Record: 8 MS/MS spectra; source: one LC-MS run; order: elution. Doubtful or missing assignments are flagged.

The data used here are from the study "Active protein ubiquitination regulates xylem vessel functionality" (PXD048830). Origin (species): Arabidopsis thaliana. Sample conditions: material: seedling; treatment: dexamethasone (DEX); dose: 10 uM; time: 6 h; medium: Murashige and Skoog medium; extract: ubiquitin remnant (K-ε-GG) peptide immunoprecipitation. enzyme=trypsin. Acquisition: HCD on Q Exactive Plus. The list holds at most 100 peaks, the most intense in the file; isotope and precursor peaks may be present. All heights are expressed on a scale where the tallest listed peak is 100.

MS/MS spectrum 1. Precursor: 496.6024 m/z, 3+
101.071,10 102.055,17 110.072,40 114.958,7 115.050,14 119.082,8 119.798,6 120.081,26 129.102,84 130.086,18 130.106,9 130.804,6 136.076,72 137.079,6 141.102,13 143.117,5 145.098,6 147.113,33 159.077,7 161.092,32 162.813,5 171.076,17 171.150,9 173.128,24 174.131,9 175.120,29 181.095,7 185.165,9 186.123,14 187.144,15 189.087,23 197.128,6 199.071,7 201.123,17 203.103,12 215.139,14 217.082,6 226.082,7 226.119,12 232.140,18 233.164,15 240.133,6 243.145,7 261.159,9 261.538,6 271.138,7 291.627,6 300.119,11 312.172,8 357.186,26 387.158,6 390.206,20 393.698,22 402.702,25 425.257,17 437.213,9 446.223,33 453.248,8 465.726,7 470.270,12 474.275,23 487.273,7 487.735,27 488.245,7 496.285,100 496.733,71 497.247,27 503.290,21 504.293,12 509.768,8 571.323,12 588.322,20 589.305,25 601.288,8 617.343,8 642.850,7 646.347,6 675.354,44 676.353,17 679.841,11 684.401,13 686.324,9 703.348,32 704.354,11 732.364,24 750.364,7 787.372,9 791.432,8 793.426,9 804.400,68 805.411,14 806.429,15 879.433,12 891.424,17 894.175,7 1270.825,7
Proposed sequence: NK(+114.04)ITITNDK(+114.04)GR
Certainty: about even
Other possibilities: n/a
Ions assigned:
* 175.120 = y1
* 232.140 = y2
* 357.186 = b2
* 393.698 = y6-H2O++
* 402.702 = y6++
* 453.248 = b3-NH3
* 470.270 = b3
* 474.275 = y3
* 509.768 = y8++
* 571.323 = b4
* 589.305 = y4
* 684.401 = b5
* 686.324 = y5-NH3
* 703.348 = y5
* 704.354 = y5 M+1
* 787.372 = y6-NH3
* 804.400 = y6

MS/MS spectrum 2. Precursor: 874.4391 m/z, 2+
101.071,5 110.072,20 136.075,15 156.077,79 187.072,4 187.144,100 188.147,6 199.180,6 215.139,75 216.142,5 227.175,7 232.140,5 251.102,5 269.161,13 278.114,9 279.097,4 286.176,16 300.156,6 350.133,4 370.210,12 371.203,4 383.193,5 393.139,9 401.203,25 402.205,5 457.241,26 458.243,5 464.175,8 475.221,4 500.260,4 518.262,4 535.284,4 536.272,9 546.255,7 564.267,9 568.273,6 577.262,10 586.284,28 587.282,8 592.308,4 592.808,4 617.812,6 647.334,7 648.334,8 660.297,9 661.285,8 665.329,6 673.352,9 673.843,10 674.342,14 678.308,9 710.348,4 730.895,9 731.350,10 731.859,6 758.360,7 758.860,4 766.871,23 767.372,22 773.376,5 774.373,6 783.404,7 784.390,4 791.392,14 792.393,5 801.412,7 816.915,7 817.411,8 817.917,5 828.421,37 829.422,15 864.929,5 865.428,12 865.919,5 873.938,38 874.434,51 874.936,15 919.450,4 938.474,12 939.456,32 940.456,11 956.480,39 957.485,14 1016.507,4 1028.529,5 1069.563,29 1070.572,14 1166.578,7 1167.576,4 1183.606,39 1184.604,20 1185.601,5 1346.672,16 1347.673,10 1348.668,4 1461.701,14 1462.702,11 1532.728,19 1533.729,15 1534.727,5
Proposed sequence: TLADYDIQK(+114.04)ESTLH
Certainty: highly likely
Other possibilities: n/a
Ions assigned:
* 101.071 = imm(Q)
* 110.072 = imm(H)
* 136.075 = imm(Y)
* 156.077 = y1
* 187.072 = int(AD)
* 187.144 = a2
* 188.147 = a2 M+1
* 215.139 = b2
* 216.142 = b2 M+1
* 251.102 = int(DY-CO)
* 269.161 = y2
* 279.097 = int(DY)
* 286.176 = b3
* 300.156 = int(LAD)
* 350.133 = int(ADY)
* 370.210 = y3
* 371.203 = int(QK(+114.04))
* 383.193 = b4-H2O
* 401.203 = b4
* 402.205 = b4 M+1
* 457.241 = y4
* 458.243 = y4 M+1
* 535.284 = y8++
* 536.272 = a5
* 546.255 = b5-H2O
* 564.267 = b5
* 568.273 = y5-H2O
* 586.284 = y5
* 587.282 = int(QK(+114.04)ES)
* 661.285 = b6-H2O
* 665.329 = y10-H2O++
* 731.350 = b12-H2O++
* 758.360 = y12-H2O++
* 758.860 = y12-H2O++ M+1
* 774.373 = b7-H2O
* 828.421 = y6
* 829.422 = y6 M+1
* 865.428 = precursor-H2O++
* 865.919 = precursor-NH3++
* 874.434 = precursor++
* 874.936 = precursor++ M+1
* 938.474 = y7-H2O
* 939.456 = y7-NH3
* 940.456 = y7-NH3 M+1
* 956.480 = y7
* 957.485 = y7 M+1
* 1069.563 = y8
* 1070.572 = y8 M+1
* 1166.578 = y9-H2O
* 1167.576 = y9-H2O M+1

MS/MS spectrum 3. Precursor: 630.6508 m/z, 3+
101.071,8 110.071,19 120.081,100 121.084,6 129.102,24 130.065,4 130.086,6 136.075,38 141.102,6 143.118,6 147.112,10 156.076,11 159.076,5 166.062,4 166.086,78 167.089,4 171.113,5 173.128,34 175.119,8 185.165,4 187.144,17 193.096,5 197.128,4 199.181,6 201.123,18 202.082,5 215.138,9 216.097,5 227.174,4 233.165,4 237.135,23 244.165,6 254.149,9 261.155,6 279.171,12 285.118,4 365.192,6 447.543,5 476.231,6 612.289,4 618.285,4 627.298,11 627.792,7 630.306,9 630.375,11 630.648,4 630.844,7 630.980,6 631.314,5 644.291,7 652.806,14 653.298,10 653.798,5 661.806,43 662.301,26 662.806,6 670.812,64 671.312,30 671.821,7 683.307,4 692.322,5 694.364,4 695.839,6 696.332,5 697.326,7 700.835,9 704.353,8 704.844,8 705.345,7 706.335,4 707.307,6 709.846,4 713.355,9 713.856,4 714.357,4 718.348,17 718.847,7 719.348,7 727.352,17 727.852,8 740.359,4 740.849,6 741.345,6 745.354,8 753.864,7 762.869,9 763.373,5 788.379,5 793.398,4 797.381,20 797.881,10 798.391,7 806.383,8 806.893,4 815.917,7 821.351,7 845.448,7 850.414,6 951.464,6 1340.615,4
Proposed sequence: VHQK(+114.04)GGETSTNSIASIF
Certainty: almost certain
Other possibilities: n/a
Ions assigned:
* 101.071 = imm(Q)
* 110.071 = imm(H)
* 120.081 = imm(F)
* 121.084 = imm(F) M+1
* 159.076 = int(AS)
* 166.086 = y1
* 167.089 = y1 M+1
* 173.128 = int(SI-CO)
* 201.123 = int(SI)
* 202.082 = int(NS)
* 216.097 = int(TN)
* 237.135 = b2
* 279.171 = y2
* 365.192 = b3
* 476.231 = b8++
* 618.285 = b11-H2O++
* 627.298 = b11++
* 630.648 = precursor+++
* 630.980 = precursor+++ M+1
* 631.314 = precursor+++ M+2
* 661.806 = b12-H2O++
* 670.812 = b12++
* 671.312 = b12++ M+1
* 704.353 = b6-NH3
* 718.348 = b13-H2O++
* 718.847 = b13-H2O++ M+1
* 719.348 = b13-H2O++ M+2
* 727.352 = b13++
* 727.852 = b13++ M+1
* 753.864 = b14-H2O++
* 762.869 = b14++
* 763.373 = b14++ M+1
* 797.381 = b15-H2O++
* 797.881 = b15-H2O++ M+1
* 806.383 = b15++
* 806.893 = b15++ M+1
* 850.414 = b7
* 951.464 = b8
* 1340.615 = b12

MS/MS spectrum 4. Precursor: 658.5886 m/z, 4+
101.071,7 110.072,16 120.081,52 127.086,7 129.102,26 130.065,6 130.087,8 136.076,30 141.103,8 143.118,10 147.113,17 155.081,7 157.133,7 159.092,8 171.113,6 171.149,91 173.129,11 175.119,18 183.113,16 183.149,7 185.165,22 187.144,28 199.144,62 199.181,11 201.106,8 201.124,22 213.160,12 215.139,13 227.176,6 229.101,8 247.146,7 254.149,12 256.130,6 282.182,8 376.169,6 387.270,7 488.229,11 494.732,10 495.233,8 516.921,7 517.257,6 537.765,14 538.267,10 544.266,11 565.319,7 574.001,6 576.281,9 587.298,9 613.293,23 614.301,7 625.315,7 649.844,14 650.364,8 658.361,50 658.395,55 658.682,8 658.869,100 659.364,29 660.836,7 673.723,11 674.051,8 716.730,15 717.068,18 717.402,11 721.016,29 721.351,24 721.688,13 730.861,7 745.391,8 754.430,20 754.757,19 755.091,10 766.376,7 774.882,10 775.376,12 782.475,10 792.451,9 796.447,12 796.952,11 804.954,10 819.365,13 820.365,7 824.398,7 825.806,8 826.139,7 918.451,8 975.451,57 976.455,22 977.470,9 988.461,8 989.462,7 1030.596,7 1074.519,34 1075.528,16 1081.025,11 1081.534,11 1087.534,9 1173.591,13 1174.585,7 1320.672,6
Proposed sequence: VVISAPSK(+114.04)DAPMFVVGVNEHEYK selected as M+1
Certainty: almost certain
Other possibilities: n/a
Ions assigned:
* 110.072 = imm(H)
* 120.081 = imm(F)
* 129.102 = y1-H2O
* 130.087 = y1-NH3
* 136.076 = imm(Y)
* 147.113 = y1
* 171.149 = a2
* 173.129 = int(IS-CO)
* 183.113 = int(IS-H2O)
* 185.165 = int(VI-CO)
* 199.144 = b2
* 201.106 = int(PM-CO)
* 201.124 = int(IS)
* 213.160 = int(VI)
* 229.101 = int(PM)
* 247.146 = int(FV)
* 256.130 = int(SAP)
* 376.169 = int(PMF)
* 488.229 = y8++
* 516.921 = y13+++
* 517.257 = y13+++ M+1
* 537.765 = y9++
* 538.267 = y9++ M+1
* 576.281 = y4
* 587.298 = y10++
* 613.293 = int(PSK(+114.04)DA)
* 614.301 = int(PSK(+114.04)DA) M+1
* 660.836 = y11++
* 721.016 = y18+++
* 721.351 = y18+++ M+1
* 721.688 = y18+++ M+2
* 766.376 = y13-NH3++
* 774.882 = y13++
* 819.365 = y6
* 820.365 = y6 M+1
* 975.451 = y8
* 976.455 = y8 M+1
* 1074.519 = y9
* 1075.528 = y9 M+1
* 1081.025 = y18++
* 1081.534 = y18++ M+1
* 1173.591 = y10
* 1174.585 = y10 M+1
* 1320.672 = y11

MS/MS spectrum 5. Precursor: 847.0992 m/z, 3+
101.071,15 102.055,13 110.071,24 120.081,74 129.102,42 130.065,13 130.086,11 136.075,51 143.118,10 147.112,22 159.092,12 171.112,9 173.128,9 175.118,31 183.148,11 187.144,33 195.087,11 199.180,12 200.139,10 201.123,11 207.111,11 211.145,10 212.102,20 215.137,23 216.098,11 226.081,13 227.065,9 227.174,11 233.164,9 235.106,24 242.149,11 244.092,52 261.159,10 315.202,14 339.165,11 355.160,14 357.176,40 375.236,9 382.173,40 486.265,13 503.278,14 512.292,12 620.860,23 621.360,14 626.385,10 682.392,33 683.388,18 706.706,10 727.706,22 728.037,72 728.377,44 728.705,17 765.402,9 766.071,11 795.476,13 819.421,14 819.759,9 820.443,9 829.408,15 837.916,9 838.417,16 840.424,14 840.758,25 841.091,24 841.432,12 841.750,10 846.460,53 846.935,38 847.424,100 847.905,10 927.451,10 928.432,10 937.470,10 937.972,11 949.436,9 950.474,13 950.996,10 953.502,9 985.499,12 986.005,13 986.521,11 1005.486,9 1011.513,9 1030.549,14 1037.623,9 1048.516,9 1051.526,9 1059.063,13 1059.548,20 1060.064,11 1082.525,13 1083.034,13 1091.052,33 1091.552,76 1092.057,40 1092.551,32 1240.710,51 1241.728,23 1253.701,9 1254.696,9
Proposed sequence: QDLPNAM(+15.99)NAAEITDK(+114.04)LGLHSLR selected as M+2
Certainty: highly likely
Other possibilities: n/a
Ions assigned:
* 101.071 = a1
* 102.055 = imm(E)
* 110.071 = imm(H)
* 175.118 = y1
* 216.098 = a2
* 226.081 = b2-H2O
* 227.065 = b2-NH3
* 244.092 = b2
* 339.165 = b3-H2O
* 357.176 = b3
* 375.236 = y3
* 512.292 = y4
* 682.392 = y6
* 727.706 = y19+++
* 728.037 = y19+++ M+1
* 728.377 = y19+++ M+2
* 728.705 = y19+++ M+3
* 765.402 = y20+++
* 795.476 = y7
* 840.424 = precursor-H2O+++
* 840.758 = precursor-NH3+++
* 841.091 = precursor-NH3+++ M+1
* 841.432 = precursor-NH3+++ M+2
* 928.432 = b16++
* 953.502 = y17-CH4SO++
* 985.499 = y17++
* 986.005 = y17++ M+1
* 1037.623 = y8
* 1082.525 = y19-NH3++
* 1083.034 = y19-NH3++ M+1
* 1091.052 = y19++
* 1091.552 = y19++ M+1
* 1092.057 = y19++ M+2
* 1092.551 = y19++ M+3
* 1253.701 = y10
* 1254.696 = y10 M+1

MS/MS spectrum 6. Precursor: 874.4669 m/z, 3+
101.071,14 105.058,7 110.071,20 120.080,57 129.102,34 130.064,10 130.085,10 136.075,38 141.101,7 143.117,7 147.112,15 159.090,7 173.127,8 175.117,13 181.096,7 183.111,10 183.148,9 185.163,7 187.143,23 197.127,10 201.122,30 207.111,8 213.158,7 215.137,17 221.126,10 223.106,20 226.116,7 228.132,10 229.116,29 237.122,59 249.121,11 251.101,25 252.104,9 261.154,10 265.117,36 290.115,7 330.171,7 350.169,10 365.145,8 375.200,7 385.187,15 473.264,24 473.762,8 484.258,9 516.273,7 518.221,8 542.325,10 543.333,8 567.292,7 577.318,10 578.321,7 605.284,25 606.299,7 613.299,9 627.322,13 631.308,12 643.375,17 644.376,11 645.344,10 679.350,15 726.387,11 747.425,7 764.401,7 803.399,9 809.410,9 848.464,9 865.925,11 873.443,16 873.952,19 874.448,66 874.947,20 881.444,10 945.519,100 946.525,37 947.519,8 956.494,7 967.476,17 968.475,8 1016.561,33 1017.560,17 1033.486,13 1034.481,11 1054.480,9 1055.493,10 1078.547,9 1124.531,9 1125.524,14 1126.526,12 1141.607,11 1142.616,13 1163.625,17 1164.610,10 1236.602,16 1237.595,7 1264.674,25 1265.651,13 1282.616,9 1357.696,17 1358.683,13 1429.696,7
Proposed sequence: VETGMIK(+114.04)PGMVVTFAPTGLTTEVK selected as M+1
Certainty: almost certain
Other possibilities: n/a
Ions assigned:
* 120.080 = imm(F)
* 129.102 = y1-H2O
* 130.085 = y1-NH3
* 147.112 = y1
* 201.122 = a2
* 229.116 = b2
* 290.115 = int(TGM)
* 330.171 = b3
* 385.187 = int(PGMV)
* 473.264 = y9++
* 473.762 = y9++ M+1
* 484.258 = int(PGMVV)
* 518.221 = b5
* 577.318 = y5
* 578.321 = y5 M+1
* 613.299 = b6-H2O
* 631.308 = b6
* 747.425 = y7
* 764.401 = y21+++
* 848.464 = y8
* 945.519 = y9
* 946.525 = y9 M+1
* 1016.561 = y10
* 1017.560 = y10 M+1
* 1163.625 = y11
* 1264.674 = y12

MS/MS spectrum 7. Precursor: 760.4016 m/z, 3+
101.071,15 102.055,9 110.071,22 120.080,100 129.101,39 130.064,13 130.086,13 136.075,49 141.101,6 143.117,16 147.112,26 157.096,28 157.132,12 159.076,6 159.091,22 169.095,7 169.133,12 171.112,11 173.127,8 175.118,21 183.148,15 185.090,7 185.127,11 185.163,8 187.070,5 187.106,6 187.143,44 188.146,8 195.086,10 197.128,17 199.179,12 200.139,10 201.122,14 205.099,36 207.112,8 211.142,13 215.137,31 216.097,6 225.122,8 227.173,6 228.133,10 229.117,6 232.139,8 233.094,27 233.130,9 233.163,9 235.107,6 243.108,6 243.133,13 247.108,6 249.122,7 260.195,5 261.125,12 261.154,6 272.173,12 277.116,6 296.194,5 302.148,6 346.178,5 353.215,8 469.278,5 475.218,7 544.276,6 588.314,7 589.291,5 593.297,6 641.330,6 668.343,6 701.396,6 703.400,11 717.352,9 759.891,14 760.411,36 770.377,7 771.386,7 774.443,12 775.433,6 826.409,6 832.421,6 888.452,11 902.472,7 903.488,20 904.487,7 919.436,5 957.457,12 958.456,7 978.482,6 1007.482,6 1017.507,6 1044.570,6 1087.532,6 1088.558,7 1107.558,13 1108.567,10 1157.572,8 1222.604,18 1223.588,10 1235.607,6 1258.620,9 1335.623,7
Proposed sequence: TMLELLNQLDGFEASNK(+114.04)IK selected as M+1
Certainty: highly likely
Other possibilities: n/a
Ions assigned:
* 101.071 = imm(Q)
* 102.055 = imm(E)
* 120.080 = imm(F)
* 129.101 = y1-H2O
* 130.086 = y1-NH3
* 147.112 = y1
* 205.099 = a2
* 233.094 = b2
* 260.195 = y2
* 346.178 = b3
* 475.218 = b4
* 588.314 = b5
* 668.343 = y11++
* 701.396 = b6
* 703.400 = y5
* 774.443 = y6
* 902.472 = y15++
* 903.488 = y7
* 904.487 = y7 M+1
* 1107.558 = y9
* 1108.567 = y9 M+1
* 1222.604 = y10

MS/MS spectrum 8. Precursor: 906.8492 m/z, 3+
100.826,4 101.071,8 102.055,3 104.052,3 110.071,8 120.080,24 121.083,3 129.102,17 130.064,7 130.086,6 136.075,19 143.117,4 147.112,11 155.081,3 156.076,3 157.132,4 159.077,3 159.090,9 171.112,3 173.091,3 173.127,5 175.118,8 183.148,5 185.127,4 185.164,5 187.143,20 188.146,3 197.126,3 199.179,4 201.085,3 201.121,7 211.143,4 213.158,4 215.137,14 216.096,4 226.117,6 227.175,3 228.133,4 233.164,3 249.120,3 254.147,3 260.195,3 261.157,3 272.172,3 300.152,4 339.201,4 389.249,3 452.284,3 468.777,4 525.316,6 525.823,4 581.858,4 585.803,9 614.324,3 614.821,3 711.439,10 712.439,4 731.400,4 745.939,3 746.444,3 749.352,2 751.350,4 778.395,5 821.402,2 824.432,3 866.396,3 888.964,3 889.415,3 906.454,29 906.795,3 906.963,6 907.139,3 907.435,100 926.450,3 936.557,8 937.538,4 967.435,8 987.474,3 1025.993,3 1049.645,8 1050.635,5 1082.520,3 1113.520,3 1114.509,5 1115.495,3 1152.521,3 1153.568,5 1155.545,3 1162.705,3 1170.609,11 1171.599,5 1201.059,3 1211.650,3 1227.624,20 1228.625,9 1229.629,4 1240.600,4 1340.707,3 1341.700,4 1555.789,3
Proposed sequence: KLQDILPQIISQLGPDNLDNLKK(+114.04) selected as M+1
Certainty: about even
Other possibilities: KLQDILPQIISQLGPDNLDNLK(+114.04)K selected as M+1, about even
The doubt is over which residue is modified.
Species: Arabidopsis thaliana
Ions assigned under the best match:
* 101.071 = imm(Q)
* 261.157 = y1
* 339.201 = int(LPQ)
* 389.249 = y2
* 452.284 = int(ILPQ)
* 468.777 = b8++
* 525.316 = b9++
* 525.823 = b9++ M+1
* 581.858 = b10++
* 585.803 = y9++
* 614.324 = y10++
* 614.821 = y10++ M+1
* 711.439 = b6
* 712.439 = b6 M+1
* 731.400 = y5
* 745.939 = b13++
* 746.444 = b13++ M+1
* 778.395 = y13++
* 936.557 = b8
* 937.538 = b17++
* 1049.645 = b9
* 1153.568 = y9-NH3
* 1162.705 = b10
* 1170.609 = y9
* 1227.624 = y10
* 1228.625 = y10 M+1
* 1229.629 = y10 M+2
* 1340.707 = y11
* 1341.700 = y11 M+1
* 1555.789 = y13